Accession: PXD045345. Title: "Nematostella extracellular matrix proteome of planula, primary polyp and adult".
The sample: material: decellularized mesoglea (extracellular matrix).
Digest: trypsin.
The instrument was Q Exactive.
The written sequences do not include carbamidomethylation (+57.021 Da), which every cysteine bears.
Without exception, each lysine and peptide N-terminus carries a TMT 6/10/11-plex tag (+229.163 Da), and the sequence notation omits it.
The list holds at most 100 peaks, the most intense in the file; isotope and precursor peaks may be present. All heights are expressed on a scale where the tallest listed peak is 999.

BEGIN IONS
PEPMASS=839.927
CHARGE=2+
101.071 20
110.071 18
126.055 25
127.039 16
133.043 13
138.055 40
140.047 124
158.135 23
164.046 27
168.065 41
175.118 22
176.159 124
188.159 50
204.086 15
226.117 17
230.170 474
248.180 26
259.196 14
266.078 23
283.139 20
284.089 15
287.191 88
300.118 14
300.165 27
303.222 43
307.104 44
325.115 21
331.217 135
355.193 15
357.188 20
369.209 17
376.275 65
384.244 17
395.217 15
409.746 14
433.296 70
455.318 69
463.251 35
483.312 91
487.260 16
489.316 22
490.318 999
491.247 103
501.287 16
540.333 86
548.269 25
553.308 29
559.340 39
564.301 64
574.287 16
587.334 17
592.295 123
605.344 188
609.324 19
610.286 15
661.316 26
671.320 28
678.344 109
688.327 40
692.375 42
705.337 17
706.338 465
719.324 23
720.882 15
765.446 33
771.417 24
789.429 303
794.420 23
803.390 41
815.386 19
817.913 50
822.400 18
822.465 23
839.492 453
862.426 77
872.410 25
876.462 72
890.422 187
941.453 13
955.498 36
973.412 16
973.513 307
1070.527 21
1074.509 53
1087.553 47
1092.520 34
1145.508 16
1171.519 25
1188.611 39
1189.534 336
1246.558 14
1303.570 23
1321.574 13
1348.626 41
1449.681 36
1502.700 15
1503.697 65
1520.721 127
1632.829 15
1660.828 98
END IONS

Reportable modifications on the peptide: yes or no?
Yes, report deamidation on N9.

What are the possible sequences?
TCTNPSPSN(+0.98)GGK (0.99)

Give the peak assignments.
133.04 = imm. C(cam), 230.17 = intact tag, 300.12 = int(PSN(+0.98)), 303.22 = a1, 331.22 = b1, 376.28 = y1, 395.22 = y6++, 433.30 = y2, 463.25 = a2, 487.26 = y8++, 490.32 = y3, 491.25 = b2, 564.30 = a3, 574.29 = b3-H2O, 587.33 = y4-H2O, 592.30 = b3, 605.34 = y4, 678.34 = a4, 688.33 = b4-H2O, 692.38 = y5, 706.34 = b4, 771.42 = y6-H2O, 789.43 = y6, 803.39 = b5, 862.43 = a6, 872.41 = b6-H2O, 876.46 = y7, 890.42 = b6, 955.50 = y8-H2O, 973.51 = y8, 1070.53 = y9-NH3, 1074.51 = b8, 1087.55 = y9, 1171.52 = b9-H2O, 1188.61 = y10, 1189.53 = b9, 1246.56 = b10, 1303.57 = b11, 1348.63 = y11

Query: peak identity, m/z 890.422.
m/z 890.422 represents b6, namely the first 6 residues (TCTNPS), charge 1+.

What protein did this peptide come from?
Uncharacterized protein (NEMVEDRAFT_v1g112221, A7SBG9), residues 85 to 96.

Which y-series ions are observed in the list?
y1, y2, y3, y4, y5, y6, y7, y8, y9, y10 and y11.